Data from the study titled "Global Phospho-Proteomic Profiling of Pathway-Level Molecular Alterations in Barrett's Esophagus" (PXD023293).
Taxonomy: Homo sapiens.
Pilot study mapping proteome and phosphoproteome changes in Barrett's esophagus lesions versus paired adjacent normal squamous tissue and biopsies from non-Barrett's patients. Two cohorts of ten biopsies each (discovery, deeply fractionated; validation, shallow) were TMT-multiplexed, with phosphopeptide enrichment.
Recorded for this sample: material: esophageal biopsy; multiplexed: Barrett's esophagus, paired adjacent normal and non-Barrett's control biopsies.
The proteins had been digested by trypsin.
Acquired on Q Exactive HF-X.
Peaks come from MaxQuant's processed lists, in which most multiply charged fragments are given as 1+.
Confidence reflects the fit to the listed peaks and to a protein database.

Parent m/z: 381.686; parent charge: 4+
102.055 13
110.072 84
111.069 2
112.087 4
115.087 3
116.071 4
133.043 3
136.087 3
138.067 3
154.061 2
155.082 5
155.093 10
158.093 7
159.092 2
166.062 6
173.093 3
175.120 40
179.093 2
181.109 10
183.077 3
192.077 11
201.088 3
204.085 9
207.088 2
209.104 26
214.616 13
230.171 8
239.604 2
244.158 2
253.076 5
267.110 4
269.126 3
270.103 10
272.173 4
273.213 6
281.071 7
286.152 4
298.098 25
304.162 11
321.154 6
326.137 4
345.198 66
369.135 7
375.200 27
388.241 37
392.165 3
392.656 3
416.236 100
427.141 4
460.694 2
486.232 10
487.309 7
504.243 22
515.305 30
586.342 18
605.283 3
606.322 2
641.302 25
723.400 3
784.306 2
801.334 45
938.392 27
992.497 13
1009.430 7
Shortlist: {"[TMT6plex]-DAVAHC[Carbamidomethyl]HEAER": "almost certain, 99%"}
PTMs: a TMT 6/10/11-plex tag on the N-terminus and carbamidomethylation on C6
Theoretical neutral mass: 1522.7150 Da
Matched intensity: 85%
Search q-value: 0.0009
Neutral mass: 1522.715 Da
Order not shown by the fragments: none
Ions assigned:
416.236: b2
110.072: H immonium
345.198: b1
801.334: y6
175.120: y1
388.241: a2
515.305: b3
375.200: y3
938.392: y7
209.104: internal AH
641.302: y5
298.098: internal HC[Carbamidomethyl]
504.243: y4
586.342: b4
102.055: E immonium
304.162: y2
486.232: y4-H2O
181.109: internal AH-CO
270.103: internal HC[Carbamidomethyl]-CO
230.171: intact tag
369.135: internal AHC[Carbamidomethyl]
487.309: a3
158.093: y1-NH3
1009.430: y8
321.154: y5^2
286.152: y2-H2O
112.087: R-NH3 immonium
267.110: internal HE
427.141: internal C[Carbamidomethyl]HE
133.043: C(cam) immonium
392.165: y6-H2O^2
723.400: b5
201.088: internal EA
183.077: internal EA-H2O
392.656: y6-NH3^2
173.093: internal EA-CO
460.694: y7-H2O^2
784.306: y6-NH3